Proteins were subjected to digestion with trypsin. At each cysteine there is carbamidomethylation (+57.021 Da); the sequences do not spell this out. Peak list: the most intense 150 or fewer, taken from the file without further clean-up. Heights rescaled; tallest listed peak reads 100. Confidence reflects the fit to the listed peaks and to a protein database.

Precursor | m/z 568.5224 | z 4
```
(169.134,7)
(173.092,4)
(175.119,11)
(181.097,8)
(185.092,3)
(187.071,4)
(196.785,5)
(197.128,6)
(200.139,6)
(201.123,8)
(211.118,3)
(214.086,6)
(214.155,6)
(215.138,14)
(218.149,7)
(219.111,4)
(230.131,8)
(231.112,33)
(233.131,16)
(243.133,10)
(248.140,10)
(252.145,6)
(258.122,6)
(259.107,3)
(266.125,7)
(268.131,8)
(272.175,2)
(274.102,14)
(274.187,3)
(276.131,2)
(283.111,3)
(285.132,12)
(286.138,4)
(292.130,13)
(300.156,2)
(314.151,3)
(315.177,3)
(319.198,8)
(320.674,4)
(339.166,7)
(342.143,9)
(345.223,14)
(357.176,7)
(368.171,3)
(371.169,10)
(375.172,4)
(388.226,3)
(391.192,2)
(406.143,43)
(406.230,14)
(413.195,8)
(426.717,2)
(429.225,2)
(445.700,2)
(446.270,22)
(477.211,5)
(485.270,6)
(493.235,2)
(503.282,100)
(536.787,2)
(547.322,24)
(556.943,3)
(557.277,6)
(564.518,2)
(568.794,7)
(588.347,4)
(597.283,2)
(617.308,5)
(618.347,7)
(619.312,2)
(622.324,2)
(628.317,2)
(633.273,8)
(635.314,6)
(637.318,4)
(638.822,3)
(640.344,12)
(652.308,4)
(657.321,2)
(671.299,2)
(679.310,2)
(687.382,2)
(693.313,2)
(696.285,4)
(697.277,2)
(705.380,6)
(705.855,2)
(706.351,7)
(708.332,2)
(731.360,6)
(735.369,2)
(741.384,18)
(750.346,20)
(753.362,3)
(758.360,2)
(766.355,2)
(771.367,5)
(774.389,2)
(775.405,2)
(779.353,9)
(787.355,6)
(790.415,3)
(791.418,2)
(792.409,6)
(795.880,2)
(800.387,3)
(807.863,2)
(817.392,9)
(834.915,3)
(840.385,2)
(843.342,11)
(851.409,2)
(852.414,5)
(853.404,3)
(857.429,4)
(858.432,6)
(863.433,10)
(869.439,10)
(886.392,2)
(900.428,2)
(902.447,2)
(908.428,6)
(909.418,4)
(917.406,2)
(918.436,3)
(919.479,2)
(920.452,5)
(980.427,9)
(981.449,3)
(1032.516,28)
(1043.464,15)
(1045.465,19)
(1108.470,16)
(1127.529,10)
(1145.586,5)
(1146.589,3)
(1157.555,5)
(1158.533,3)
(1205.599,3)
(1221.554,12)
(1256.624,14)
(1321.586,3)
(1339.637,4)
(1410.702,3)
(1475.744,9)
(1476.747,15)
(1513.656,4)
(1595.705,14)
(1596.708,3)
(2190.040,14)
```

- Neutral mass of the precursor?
  In daltons, 2270.060, from (m/z − 1.00728) × 4.

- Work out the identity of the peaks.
  y2+ +AK at 218.149, y3+ +T at 319.198, y4+ +S at 406.230, y5+ +P at 503.282, y5++ at 252.145, y6+ +H at 640.344, y6++ at 320.674, y7+ +T at 741.384, y8+ +Q at 869.439, y9+ +Y at 1032.516, y10+ +I at 1145.586, y11++ +Q at 637.318, y12+ +H at 1410.702, y12++ at 705.855, b2+ +QF at 276.131, y2-H2O+ at 200.139, y2-NH3+ at 201.123, y4-H2O+ at 388.226, y5-H2O+ at 485.270, y6-H2O+ at 622.324, y8-NH3+ at 852.414, y8-NH3++ at 426.717, y11-NH3+ at 1256.624, y11-H2O++ at 628.317, y14-NH3++ at 834.915, b2-H2O+ at 258.122, b2-NH3+ at 259.107, b3-NH3+ at 406.143, b5-H2O+ at 696.285, b5-NH3+ at 697.277, b6-H2O+ at 843.342, b7-H2O+ at 980.427, b8-H2O+ at 1108.470, b9-H2O+ at 1221.554, b10-NH3++ at 693.313, b11-NH3+ at 1513.656, b12-NH3++ at 807.863, a2+ at 248.140, internal-PST-H2O at 268.131, internal-PST at 286.138, internal-PSTA at 357.176, internal-QFH at 413.195, y10+ iso1 at 1146.589

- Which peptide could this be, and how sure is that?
  QFM(+15.99)YQFHQIYQTHPSTAK
Confidence: near certain
Other candidates: -